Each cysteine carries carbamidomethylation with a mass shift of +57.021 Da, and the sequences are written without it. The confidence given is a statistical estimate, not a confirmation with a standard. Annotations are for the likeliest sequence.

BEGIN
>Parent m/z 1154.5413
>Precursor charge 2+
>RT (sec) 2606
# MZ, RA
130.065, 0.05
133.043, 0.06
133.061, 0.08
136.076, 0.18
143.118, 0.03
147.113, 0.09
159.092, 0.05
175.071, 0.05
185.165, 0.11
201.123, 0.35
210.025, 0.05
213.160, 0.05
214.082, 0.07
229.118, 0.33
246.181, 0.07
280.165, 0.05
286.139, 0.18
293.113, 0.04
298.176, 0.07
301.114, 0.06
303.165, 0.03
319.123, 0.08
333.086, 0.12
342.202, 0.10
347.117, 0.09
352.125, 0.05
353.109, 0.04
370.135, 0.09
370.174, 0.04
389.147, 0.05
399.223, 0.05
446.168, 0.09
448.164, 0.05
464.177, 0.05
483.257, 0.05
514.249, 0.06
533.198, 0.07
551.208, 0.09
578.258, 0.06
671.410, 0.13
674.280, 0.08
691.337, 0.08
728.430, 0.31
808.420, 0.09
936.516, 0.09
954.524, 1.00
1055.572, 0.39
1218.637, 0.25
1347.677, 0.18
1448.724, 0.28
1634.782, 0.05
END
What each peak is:
* 133.043 = imm(C(cam))
* 136.076 = imm(Y)
* 147.113 = y1
* 159.092 = imm(W)
* 185.165 = internal LV-CO
* 201.123 = a2
* 213.160 = internal LV
* 229.118 = b2
* 246.181 = y2
* 286.139 = internal LGD
* 293.113 = internal EY
* 319.123 = internal CW-CO
* 333.086 = internal GDC
* 342.202 = b3
* 347.117 = internal CW
* 370.174 = internal GPNT
* 399.223 = b4
* 446.168 = internal LGDC
* 448.164 = internal CWT
* 514.249 = b5
* 671.410 = y6
* 674.280 = b6
* 728.430 = y7
* 936.516 = y9-H2O
* 954.524 = y9
* 1055.572 = y10
* 1218.637 = y11
* 1347.677 = y12
* 1448.724 = y13
Rank 1: DILGDCWTEYTPEGPNTLVK
Chance of being right: 0.99
PTMs: only the fixed ones
Precursor mass error: -2.1 ppm
Matched intensity: 79%
Backbone bonds with an ion: 14 of 19
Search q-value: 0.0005
Observed mass: 2307.068 Da

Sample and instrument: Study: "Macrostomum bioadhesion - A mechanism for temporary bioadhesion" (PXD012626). The sample material stems from Macrostomum lignano. Digestion: trypsin. Acquisition details: instrument Q Exactive, fragmentation HCD.